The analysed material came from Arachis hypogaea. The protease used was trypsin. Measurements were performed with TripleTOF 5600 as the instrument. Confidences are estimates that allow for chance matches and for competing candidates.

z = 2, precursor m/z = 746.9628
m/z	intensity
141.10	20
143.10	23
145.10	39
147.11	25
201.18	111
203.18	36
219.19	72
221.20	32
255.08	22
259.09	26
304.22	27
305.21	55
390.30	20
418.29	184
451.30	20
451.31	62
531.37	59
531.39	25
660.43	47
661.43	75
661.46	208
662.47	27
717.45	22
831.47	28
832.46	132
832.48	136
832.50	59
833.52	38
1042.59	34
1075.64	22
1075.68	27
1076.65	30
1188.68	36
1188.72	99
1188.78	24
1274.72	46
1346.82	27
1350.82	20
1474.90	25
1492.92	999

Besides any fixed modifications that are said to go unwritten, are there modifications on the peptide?
Yes, the peptide has an iTRAQ 8-plex tag on the N-terminus and an iTRAQ 8-plex tag on K8.

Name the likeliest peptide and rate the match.
(+304.21)-LLEGDPLK(+304.21) - 99%

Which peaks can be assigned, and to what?
y1 at 451.31, y3 at 661.46, y7 at 1075.64, b1 at 418.29, b2 at 531.37, b3 at 660.43, b4 at 717.45, b5 at 832.48, b7 at 1042.59, a1 at 390.30, precursor at 1492.92

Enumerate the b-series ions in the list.
b1, b2, b3, b4, b5 and b7.